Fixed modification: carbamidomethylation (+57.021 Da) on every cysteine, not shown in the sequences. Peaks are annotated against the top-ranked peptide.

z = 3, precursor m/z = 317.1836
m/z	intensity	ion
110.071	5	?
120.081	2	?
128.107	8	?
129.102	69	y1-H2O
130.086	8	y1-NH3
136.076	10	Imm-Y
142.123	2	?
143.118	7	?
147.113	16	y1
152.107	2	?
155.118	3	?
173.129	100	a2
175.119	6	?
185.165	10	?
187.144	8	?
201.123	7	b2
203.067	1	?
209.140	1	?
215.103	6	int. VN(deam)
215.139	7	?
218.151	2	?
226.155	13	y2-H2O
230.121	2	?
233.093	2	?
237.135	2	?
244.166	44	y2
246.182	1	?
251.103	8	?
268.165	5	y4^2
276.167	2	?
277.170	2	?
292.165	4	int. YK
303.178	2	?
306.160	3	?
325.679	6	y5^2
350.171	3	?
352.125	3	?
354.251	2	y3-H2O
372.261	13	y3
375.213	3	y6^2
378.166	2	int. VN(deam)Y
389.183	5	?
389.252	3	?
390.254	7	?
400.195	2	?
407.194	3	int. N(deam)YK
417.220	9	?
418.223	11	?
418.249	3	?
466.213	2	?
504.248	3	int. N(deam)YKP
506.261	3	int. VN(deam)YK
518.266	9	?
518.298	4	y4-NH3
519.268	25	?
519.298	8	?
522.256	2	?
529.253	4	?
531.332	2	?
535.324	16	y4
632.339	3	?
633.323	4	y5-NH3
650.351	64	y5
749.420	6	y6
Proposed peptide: SIVN(deam)YKPK
Certainty: 0.99
Modifications: deamidation on N4; Formula: C44H72N10O13; Error: +1.0 ppm; Share of listed intensity explained: 68%; Cleavages seen: 6 of 7; Species: Homo sapiens; Observed mass: 948.529 Da; Order taken from the database: S1-I2

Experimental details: Species sampled: Homo sapiens. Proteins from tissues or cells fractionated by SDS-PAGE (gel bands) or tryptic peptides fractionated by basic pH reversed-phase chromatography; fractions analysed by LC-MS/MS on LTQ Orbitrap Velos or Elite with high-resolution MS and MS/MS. Recorded for this sample: clinical group: histologically normal; time: adult; material: urinary bladder; extract: basic reversed-phase peptide fractionation; method: basic reversed-phase fractionation, LTQ Orbitrap Elite; fraction: 22. Enzyme used for proteolysis: trypsin. The experiment used HCD for fragmentation.